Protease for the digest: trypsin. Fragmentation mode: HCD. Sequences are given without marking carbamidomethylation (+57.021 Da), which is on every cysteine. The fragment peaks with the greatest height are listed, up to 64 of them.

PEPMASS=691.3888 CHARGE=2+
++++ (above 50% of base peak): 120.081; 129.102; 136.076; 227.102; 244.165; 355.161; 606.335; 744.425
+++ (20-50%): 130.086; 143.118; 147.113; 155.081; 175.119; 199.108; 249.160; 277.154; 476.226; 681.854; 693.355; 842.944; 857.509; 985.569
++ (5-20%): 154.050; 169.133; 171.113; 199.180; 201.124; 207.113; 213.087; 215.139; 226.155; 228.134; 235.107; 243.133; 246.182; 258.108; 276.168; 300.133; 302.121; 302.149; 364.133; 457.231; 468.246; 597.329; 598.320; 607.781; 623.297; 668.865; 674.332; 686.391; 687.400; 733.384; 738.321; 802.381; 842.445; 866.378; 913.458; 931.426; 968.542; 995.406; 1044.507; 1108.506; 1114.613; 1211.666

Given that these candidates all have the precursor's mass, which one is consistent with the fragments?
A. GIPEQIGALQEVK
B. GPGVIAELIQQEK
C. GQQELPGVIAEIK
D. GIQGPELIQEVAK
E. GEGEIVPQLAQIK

The answer is A. b and y ions matched to peaks: 10 for A, 2 for B, 1 for C, 5 for D and 1 for E.

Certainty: very strong
Identified fragments: 129.102 y1-H2O | 130.086 y1-NH3 | 143.118 a2 | 147.113 y1 | 171.113 b2 | 246.182 y2 | 355.161 PEQ internal | 468.246 IPEQ internal | 597.329 y11-H2O 2+ | 606.335 y11 2+ | 687.400 y6 | 744.425 y7 | 857.509 y8 | 968.542 y9-NH3 | 985.569 y9 | 1114.613 y10 | 1211.666 y11